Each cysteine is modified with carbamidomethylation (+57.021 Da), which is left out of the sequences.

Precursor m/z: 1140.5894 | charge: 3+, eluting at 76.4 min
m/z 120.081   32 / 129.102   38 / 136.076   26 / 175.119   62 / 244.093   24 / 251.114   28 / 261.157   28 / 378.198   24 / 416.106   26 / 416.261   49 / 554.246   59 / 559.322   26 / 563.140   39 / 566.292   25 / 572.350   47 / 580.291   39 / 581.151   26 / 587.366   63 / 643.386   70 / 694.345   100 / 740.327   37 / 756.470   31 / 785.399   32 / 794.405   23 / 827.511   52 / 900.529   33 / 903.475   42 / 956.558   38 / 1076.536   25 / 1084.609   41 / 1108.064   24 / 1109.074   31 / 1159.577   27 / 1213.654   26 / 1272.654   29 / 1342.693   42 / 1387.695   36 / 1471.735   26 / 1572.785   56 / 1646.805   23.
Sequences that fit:
1. [Acetyl]-AHGPKPETEGLLDLSFLTEEEQEAIAGVLQR [secure, 99%]
Mods: acetylation on the N-terminus | Elemental formula: C150H239N39O52 | Calculated mass: 3418.7256 Da | Bond coverage: 17 of 30 | Protein: Synaptotagmin-like protein 1 (SYTL1, Q8IYJ3) | Protein's organism: Homo sapiens | Measured neutral mass: 3418.746 Da
Explained peaks: 120.081 F immonium; 175.119 y1; 251.114 b2; 416.261 y3; 572.350 y5; 580.291 b11^2+; 643.386 y6; 694.345 b13^2+; 756.470 y7; 785.399 b15-18^2+; 794.405 b15^2+; 827.511 y8; 956.558 y9; 1084.609 y10; 1159.577 b11; 1213.654 y11; 1272.654 b12; 1342.693 y12; 1387.695 b13; 1471.735 y13; 1572.785 y14

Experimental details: The sample was prepared from Homo sapiens. Sample details: clinical group: histologically normal; time: adult; material: natural killer cells; extract: basic reversed-phase peptide fractionation; method: basic reversed-phase fractionation, LTQ Orbitrap Elite; fraction: 16. Fragmented using HCD.